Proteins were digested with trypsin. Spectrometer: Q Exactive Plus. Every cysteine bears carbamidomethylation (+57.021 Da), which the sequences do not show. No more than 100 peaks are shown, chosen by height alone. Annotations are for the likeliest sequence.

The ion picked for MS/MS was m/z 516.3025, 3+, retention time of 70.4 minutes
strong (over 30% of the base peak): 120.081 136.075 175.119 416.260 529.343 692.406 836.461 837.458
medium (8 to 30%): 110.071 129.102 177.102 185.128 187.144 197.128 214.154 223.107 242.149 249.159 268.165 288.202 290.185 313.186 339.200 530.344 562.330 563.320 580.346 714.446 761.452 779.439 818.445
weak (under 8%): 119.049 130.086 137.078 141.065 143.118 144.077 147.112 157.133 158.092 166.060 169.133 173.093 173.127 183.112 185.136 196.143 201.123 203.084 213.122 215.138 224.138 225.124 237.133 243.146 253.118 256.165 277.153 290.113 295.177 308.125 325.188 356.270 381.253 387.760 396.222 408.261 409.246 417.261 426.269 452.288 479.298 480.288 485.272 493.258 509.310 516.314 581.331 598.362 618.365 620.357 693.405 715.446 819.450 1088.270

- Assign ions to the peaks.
  175.119 y(1) +R, 288.202 y(2) +L, 416.260 y(3) +Q, 529.343 y(4) +I, 692.406 y(5) +Y, 779.439 y(6) +S, 836.461 y(7) +G, 242.149 b(2) +QL, 313.186 b(3) +A, 426.269 b(4) +L, 158.092 y(1)-NH3, 818.445 y(7)-H2O, 224.138 b(2)-H2O, 225.124 b(2)-NH3, 295.177 b(3)-H2O, 408.261 b(4)-H2O, 409.246 b(4)-NH3, 479.298 b(5)-H2O, 580.346 b(6)-H2O, 581.331 b(6)-NH3, 214.154 a(2), 157.133 LA-CO internal, 173.093 AT internal, 185.128 LA internal, 187.144 TI-CO internal, 197.128 TI-H2O internal, 215.138 TI internal, 249.159 YI-CO internal, 256.165 ALA internal, 277.153 YI internal, 290.113 GSY-H2O internal, 308.125 GSY internal, 136.075 Y immonium, 137.078 Y immonium M+1, 417.261 y(3) M+1, 530.344 y(4) M+1, 693.405 y(5) M+1, 819.450 y(7)-H2O M+1, 837.458 y(7) M+1

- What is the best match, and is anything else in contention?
  QLALATIGSYIQLR
Probability correct: 99%

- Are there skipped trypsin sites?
  There are none.

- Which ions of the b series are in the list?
  b2, b3 and b4.

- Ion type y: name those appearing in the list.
  y1, y2, y3, y4, y5, y6 and y7.

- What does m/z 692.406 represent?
  m/z: 692.406 | Ion: y(5) | Description: the last 5 residues (YIQLR), charge 1+